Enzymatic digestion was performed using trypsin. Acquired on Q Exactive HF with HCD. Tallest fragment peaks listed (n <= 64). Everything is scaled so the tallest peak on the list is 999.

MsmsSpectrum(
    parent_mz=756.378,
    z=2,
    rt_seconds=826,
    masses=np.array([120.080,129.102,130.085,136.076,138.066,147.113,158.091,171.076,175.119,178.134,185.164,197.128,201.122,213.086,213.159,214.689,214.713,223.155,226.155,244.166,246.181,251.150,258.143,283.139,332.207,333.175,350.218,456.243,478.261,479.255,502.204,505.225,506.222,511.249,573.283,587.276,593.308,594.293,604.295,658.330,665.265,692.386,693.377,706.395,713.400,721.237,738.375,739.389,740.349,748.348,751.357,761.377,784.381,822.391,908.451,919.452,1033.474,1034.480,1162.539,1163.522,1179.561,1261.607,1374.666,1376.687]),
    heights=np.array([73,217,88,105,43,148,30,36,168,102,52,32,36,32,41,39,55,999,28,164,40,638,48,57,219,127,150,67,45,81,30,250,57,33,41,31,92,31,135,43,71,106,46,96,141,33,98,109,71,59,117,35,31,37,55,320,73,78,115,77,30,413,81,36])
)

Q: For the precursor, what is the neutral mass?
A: Take the m/z, subtract 1.00728, multiply what remains by 2, and you get 1510.741 Da.

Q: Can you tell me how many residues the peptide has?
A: The peptide has 14 residues.

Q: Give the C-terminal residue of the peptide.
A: Lysine, i.e. K.

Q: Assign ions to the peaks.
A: 147.113 y1 +K | 333.175 y3 +GE | 505.225 y5 +GD | 604.295 y6 +V | 751.357 y7 +F | 822.391 y8 +A | 919.452 y9 +P | 1162.539 y11 +EN | 1261.607 y12 +V | 1374.666 y13 +I | 251.150 b2 +HI | 350.218 b3 +V | 479.255 b4 +E | 593.308 b5 +N | 908.451 b8 +PAF | 1179.561 b11 +VGD | 129.102 y1-H2O | 130.085 y1-NH3 | 258.143 y2-H2O | 587.276 y6-NH3 | 332.207 b3-H2O | 223.155 a2 | 185.164 int IV-CO | 213.159 int IV | 283.139 int NPA | 456.243 int IVEN | 120.080 Imm-F

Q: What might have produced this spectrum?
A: HIVENPAFVGDGEK - high, 99%

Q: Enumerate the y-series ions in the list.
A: y1, y3, y5, y6, y7, y8, y9, y11, y12 and y13.

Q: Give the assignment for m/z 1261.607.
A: The identity of the m/z 1261.607 peak is y12: the last 12 residues (VENPAFVGDGEK), charge 1+.